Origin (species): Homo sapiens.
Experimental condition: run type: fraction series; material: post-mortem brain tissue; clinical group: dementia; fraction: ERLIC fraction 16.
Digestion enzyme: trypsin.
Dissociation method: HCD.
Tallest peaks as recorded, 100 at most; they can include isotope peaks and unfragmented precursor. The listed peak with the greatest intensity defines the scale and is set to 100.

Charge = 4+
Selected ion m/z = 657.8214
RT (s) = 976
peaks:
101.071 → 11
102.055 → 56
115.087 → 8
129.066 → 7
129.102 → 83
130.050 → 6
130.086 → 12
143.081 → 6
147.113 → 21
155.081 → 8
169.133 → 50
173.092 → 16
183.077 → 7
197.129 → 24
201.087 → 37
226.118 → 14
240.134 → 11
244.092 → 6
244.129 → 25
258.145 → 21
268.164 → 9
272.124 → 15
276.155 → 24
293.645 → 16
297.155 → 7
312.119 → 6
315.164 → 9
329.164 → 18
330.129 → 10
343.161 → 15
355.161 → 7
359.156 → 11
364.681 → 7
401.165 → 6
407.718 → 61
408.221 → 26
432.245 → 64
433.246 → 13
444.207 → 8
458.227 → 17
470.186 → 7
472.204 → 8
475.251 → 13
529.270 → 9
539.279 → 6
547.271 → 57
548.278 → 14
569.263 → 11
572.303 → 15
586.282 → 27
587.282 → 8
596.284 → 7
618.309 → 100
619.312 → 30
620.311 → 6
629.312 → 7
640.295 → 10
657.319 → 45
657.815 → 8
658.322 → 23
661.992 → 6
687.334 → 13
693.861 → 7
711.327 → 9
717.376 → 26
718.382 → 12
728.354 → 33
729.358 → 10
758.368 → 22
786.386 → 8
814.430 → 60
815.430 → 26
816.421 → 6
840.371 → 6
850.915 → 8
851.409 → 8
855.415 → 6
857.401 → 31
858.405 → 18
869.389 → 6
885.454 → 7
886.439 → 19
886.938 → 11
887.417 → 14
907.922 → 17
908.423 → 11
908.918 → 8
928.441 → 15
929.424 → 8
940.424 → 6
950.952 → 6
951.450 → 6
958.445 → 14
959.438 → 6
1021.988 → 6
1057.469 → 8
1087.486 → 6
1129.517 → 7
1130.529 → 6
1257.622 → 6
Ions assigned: 147.113 y1 +K | 276.155 y2 +E | 432.245 y4 +GV | 547.271 y5 +D | 618.309 y6 +A | 717.376 y7 +V | 814.430 y8 +P | 407.718 y8^2 | 885.454 y9 +A | 1257.622 y12 +KDE | 629.312 y12^2 | 786.386 y15^2 +AN[Deamidated]K | 850.915 y16^2 +E | 886.439 y17^2 +A | 950.952 y18^2 +E | 1021.988 y20^2 +AA | 244.129 b2 +KD | 359.156 b3 +D | 458.227 b4 +V | 586.282 b5 +Q | 293.645 b5^2 | 329.164 b6^2 +A | 728.354 b7 +A | 364.681 b7^2 | 857.401 b8 +E | 928.441 b9 +A | 1057.469 b10 +E | 907.922 b17^2 | 129.102 y1-H2O | 130.086 y1-NH3 | 258.145 y2-H2O | 226.118 b2-H2O | 569.263 b5-NH3 | 640.295 b6-NH3 | 711.327 b7-NH3 | 840.371 b8-NH3 | 115.087 int(AA-CO) | 143.081 int(AA) | 169.133 int(PV-CO) | 173.092 int(AE-CO) | 183.077 int(AE-H2O) | 197.129 int(PV) | 201.087 int(AE) | 244.092 int(ADG) | 268.164 int(APV) | 272.124 int(AAE) | 315.164 int(AN[Deamidated]K) | 330.129 int(DDV) | 343.161 int(DVQ) | 401.165 int(AEAE) | 444.207 int(EAN[Deamidated]K) | 539.279 int(PVADGV) | 101.071 imm. Q | 102.055 imm. E | 408.221 y8^2 isotope | 433.246 y4 isotope | 548.278 y5 isotope | 587.282 b5 isotope | 619.312 y6 isotope | 620.311 y6 2nd isotope | 718.382 y7 isotope | 729.358 b7 isotope | 815.430 y8 isotope | 858.405 b8 isotope | 886.938 y17^2 isotope | 908.423 b17^2 isotope | 908.918 b17^2 2nd isotope | 951.450 y18^2 isotope
Interpretation: KDDVQAAEAEAN[Deamidated]KKDEAPVADGVEK
Confidence in the match: 0.99
Modified residues: deamidation on N12 | Matched intensity: 81% | Bond coverage: 18 of 24 | Species: Homo sapiens | Residues whose order the peaks leave open: K1-D2, A11-K13, K14-E16, G22-V23